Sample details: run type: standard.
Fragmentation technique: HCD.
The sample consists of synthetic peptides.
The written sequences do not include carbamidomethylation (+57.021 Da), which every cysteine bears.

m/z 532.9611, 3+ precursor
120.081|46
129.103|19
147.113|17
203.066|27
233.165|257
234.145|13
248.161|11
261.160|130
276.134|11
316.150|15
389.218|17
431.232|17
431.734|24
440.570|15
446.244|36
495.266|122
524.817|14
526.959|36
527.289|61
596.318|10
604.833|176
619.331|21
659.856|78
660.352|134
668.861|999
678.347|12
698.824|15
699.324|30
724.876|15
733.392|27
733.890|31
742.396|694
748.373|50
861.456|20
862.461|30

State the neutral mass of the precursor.
1595.861 Da, which is the difference m/z − 1.00728 multiplied by 3.

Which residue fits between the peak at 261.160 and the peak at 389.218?
Gap 128.058: glutamine (Q), residue mass 128.059.

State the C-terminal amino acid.
K = lysine.

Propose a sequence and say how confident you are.
IFQCNARVKVFSK [secure]

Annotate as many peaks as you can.
120.081 = Imm-F, 129.103 = y1-H2O+, 147.113 = y1+, 233.165 = a2+, 234.145 = y2+, 261.160 = b2+, 276.134 = int FQ, 389.218 = b3+, 446.244 = y11+++, 495.266 = y12+++, 524.817 = y9++, 526.959 = p-H2O+++, 527.289 = p-NH3+++, 596.318 = y10-NH3++, 604.833 = y10++, 659.856 = y11-H2O++, 660.352 = y11-NH3++, 668.861 = y11++, 733.392 = y12-H2O++, 733.890 = y12-H2O++ isotope, 742.396 = y12++